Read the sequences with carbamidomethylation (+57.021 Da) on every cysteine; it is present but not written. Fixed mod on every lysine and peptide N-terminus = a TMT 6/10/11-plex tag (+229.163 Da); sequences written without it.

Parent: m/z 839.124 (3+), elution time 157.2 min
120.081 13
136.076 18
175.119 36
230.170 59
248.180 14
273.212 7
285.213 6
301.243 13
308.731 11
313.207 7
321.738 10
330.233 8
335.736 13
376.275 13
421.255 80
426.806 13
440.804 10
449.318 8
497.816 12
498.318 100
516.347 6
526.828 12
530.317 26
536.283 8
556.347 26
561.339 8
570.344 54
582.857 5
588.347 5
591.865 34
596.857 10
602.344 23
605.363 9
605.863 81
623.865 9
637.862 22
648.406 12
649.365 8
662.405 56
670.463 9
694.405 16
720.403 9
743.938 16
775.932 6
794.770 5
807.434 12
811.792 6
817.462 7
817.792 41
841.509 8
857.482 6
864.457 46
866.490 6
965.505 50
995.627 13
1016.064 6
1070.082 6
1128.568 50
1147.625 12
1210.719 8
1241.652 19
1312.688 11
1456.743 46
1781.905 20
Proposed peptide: M(+15.99)KPLDGSALYTGSALDFVR 99%
Theoretical neutral mass: 2514.3558 Da | Explained intensity: 51% | Cleavages seen: 14 of 18 | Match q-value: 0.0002 | Measured neutral mass: 2514.350 Da | Order not fixed by the main ion series: P3-D5, G6-S7, F17-V18
Labelled peaks:
120.081 13 Imm-F
136.076 18 Imm-Y
175.119 36 y1
230.170 59 tag ion
248.180 14 n/a
273.212 7 n/a
285.213 6 n/a
301.243 13 n/a
308.731 11 n/a
313.207 7 n/a
321.738 10 n/a
330.233 8 n/a
335.736 13 n/a
376.275 13 n/a
421.255 80 y3
426.806 13 n/a
440.804 10 n/a
449.318 8 n/a
497.816 12 n/a
498.318 100 n/a
516.347 6 n/a
526.828 12 n/a
530.317 26 b5++
536.283 8 y4
556.347 26 n/a
561.339 8 n/a
570.344 54 n/a
582.857 5 n/a
588.347 5 n/a
591.865 34 n/a
596.857 10 n/a
602.344 23 b7++
605.363 9 n/a
605.863 81 n/a
623.865 9 n/a
637.862 22 b8++
648.406 12 n/a
649.365 8 y5
662.405 56 n/a
670.463 9 b2-CH4SO
694.405 16 b9++
720.403 9 y6
743.938 16 n/a
775.932 6 b10++
794.770 5 n/a
807.434 12 y7
811.792 6 n/a
817.462 7 b11-H2O++
817.792 41 p-CH4SO+++
841.509 8 n/a
857.482 6 n/a
864.457 46 y8
866.490 6 n/a
965.505 50 y9
995.627 13 b5-CH4SO
1016.064 6 n/a
1070.082 6 y18++
1128.568 50 y10
1147.625 12 n/a
1210.719 8 b8-CH4SO
1241.652 19 y11
1312.688 11 y12
1456.743 46 y14
1781.905 20 y17

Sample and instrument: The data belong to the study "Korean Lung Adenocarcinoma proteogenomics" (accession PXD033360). Organism: Homo sapiens. The protease used was trypsin. The mass spectrometer used was Q Exactive, with HCD as the fragmentation method.